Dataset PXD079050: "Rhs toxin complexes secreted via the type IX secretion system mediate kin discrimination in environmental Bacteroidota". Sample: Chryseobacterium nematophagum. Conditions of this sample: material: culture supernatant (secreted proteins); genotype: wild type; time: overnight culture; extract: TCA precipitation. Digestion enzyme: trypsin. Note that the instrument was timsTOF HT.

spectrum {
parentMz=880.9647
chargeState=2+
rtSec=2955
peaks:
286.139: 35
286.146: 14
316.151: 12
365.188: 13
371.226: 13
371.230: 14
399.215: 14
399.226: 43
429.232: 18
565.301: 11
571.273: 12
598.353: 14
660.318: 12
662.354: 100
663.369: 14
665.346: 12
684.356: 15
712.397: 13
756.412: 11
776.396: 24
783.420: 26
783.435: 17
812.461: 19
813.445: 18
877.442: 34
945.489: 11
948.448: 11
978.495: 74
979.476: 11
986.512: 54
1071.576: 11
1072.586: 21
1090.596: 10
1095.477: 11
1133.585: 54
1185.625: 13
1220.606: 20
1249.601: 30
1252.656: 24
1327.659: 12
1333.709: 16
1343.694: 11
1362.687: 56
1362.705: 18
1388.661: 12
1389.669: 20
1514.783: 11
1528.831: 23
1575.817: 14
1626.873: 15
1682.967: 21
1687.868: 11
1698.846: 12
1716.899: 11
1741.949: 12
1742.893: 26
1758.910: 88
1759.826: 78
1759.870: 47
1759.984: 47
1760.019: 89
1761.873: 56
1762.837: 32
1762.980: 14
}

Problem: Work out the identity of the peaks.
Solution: b3 (286.139); y3 (365.188); a4 (371.230); b4 (399.226); y5 (565.301); y6-CH4SO (598.353); y6 (662.354); b7 (684.356); y7-CH4SO (712.397); y7 (776.396); b8 (783.420); y8-CH4SO (813.445); y8 (877.442); y9 (978.495); y12 (1249.601); y13 (1362.687); y15-H2O (1514.783)

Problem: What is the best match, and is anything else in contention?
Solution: {"DLGILDGVTTNPSLM[Oxidation]AK": 0.99}
Apparently also in the isolation window: SEVIISFPNSEGILEK/2 at m/z 881.46, with b3 (316.151); b4 (429.232); y9 (986.512); y10 (1133.585)